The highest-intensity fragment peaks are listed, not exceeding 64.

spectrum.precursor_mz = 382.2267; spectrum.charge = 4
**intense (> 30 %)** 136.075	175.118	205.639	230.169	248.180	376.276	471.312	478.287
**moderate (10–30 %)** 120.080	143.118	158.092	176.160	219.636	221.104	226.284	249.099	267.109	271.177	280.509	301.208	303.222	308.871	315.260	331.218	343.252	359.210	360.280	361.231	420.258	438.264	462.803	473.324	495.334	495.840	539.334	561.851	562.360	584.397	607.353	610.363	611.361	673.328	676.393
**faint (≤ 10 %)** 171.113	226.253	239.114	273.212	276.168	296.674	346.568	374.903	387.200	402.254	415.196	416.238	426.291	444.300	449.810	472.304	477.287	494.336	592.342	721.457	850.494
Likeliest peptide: (+229.16)-LQLHEHYK(+229.16) (99%)
Calculated monoisotopic mass: 1524.8818 Da | Precursor error: -2.7 ppm | Share of listed intensity explained: 32% | Backbone bonds with an ion: 7 of 7 | Protein match: Protein FAN (NSMAF, Q92636) | Protein's organism: Homo sapiens | Residues whose order the peaks leave open: none
Assignments:
mz,ion
136.075,immonium Y
230.169,intact tag
315.260,a1
343.252,b1
361.231,b4 2+
376.276,y1
471.312,b2
539.334,y2
584.397,b3
676.393,y3
721.457,b4
850.494,b5

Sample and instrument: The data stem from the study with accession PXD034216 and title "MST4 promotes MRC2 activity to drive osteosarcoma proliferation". The origin of the sample is Homo sapiens. Conditions of this sample: strain: SaOS-2; material: osteosarcoma cells; tmt mix: MST4 overexpression and empty vector control, three replicates each. The proteins had been digested by trypsin. MS/MS on Orbitrap Fusion, fragmentation by HCD.